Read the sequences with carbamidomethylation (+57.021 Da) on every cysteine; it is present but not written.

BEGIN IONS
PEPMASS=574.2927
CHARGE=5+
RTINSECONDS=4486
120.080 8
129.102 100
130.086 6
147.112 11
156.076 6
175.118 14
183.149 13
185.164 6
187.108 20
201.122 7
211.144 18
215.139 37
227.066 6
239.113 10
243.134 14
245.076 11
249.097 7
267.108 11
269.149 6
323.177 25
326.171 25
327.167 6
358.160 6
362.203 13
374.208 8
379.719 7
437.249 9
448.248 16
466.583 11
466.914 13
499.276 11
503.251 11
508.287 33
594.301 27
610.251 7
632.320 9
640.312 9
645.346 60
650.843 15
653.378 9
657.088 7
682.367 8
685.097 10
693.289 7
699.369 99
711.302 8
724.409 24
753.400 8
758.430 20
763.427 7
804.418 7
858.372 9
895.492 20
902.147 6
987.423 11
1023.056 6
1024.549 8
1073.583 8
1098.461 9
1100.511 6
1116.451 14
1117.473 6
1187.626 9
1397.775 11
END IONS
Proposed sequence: IEDVEHTFEEIKPLYEHLHAYVR
Confidence in the match: almost certain
Calculated mass: 2866.4290 Da
Precursor mass error: -0.7 ppm
Matched intensity: 56%
Bonds covered: 12 of 22
Order not shown by the fragments: I1-E2, E5-K12, Y15-E16, Y21-V22
Peak labels:
m/z 120.080: imm F
m/z 175.118: y1
m/z 183.149: PL-CO internal
m/z 211.144: PL internal
m/z 215.139: a2
m/z 227.066: ED-H2O internal
m/z 239.113: HT internal
m/z 243.134: b2
m/z 245.076: ED internal
m/z 249.097: EH-H2O internal
m/z 267.108: EH internal
m/z 323.177: y5(2+)
m/z 358.160: b3
m/z 374.208: PLY internal
m/z 379.719: y6(2+)
m/z 437.249: y3
m/z 448.248: y7(2+)
m/z 466.583: y11(3+)
m/z 466.914: y11(3+)+i
m/z 503.251: PLYE internal
m/z 508.287: y4
m/z 594.301: y9(2+)
m/z 640.312: PLYEH internal
m/z 645.346: y5
m/z 650.843: y10(2+)
m/z 699.369: y11(2+)
m/z 758.430: y6
m/z 804.418: y19(3+)
m/z 895.492: y7

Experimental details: This sample is of Homo sapiens origin. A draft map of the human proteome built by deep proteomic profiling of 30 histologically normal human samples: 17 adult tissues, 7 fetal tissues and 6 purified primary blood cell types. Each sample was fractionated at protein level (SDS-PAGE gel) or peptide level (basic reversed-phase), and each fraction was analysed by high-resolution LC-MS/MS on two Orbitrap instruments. Experimental condition: clinical group: histologically normal; time: fetal; material: gut; extract: basic reversed-phase peptide fractionation; method: basic reversed-phase fractionation, LTQ Orbitrap Elite; fraction: 14. Ion dissociation was performed by HCD.